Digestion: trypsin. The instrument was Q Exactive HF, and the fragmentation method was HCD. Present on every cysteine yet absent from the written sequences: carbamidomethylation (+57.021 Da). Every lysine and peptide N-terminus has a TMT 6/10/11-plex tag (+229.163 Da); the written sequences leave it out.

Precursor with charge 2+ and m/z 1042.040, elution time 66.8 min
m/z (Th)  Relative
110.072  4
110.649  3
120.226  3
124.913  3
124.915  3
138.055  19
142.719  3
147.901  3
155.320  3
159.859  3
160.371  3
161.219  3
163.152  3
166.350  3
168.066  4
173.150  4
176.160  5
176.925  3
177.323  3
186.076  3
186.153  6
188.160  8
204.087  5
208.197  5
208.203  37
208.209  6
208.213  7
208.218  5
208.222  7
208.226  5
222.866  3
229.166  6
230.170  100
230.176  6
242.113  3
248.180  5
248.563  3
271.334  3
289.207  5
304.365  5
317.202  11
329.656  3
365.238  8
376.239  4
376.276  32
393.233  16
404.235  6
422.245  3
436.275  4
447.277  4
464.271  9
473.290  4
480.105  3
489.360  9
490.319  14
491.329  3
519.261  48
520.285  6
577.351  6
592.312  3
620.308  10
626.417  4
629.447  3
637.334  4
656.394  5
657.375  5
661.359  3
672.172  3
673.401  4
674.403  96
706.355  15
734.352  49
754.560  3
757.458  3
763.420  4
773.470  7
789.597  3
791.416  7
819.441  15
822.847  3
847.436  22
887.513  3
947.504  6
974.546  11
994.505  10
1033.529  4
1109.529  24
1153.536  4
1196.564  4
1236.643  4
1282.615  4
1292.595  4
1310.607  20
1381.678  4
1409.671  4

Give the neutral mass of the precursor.
Applying (m/z − 1.00728) × 2 yields 2082.065 Da.

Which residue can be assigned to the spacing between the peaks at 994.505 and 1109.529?
Measured gap 115.024 versus residue mass 115.027: a match to aspartate (D).

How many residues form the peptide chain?
The peptide has 15 residues.

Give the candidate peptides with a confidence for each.
SSDTNIFDSNVPSNK
Posterior probability: 99%

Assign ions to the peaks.
376.276 [y1 +K]; 490.319 [y2 +N]; 577.351 [y3 +S]; 674.403 [y4 +P]; 773.470 [y5 +V]; 887.513 [y6 +N]; 974.546 [y7 +S]; 1236.643 [y9 +FD]; 317.202 [b1 +S]; 404.235 [b2 +S]; 519.261 [b3 +D]; 620.308 [b4 +T]; 734.352 [b5 +N]; 847.436 [b6 +I]; 994.505 [b7 +F]; 1109.529 [b8 +D]; 1196.564 [b9 +S]; 1310.607 [b10 +N]; 1409.671 [b11 +V]; 473.290 [y2-NH3]; 656.394 [y4-H2O]; 657.375 [y4-NH3]; 1292.595 [b10-H2O]; 289.207 [a1]; 376.239 [a2]; 592.312 [a4]; 706.355 [a5]; 819.441 [a6]; 1282.615 [a10]; 1381.678 [a11]; 1033.529 [precursor-NH3(2+)]; 230.170 [intact tag]
Probably mixed in: YAPTEVGLHEMHIK/2 at m/z 1042.08, with 464.271 [b2]; 489.360 [y2]; 626.417 [y3]; 757.458 [y4]; 791.416 [b5]; 947.504 [b7]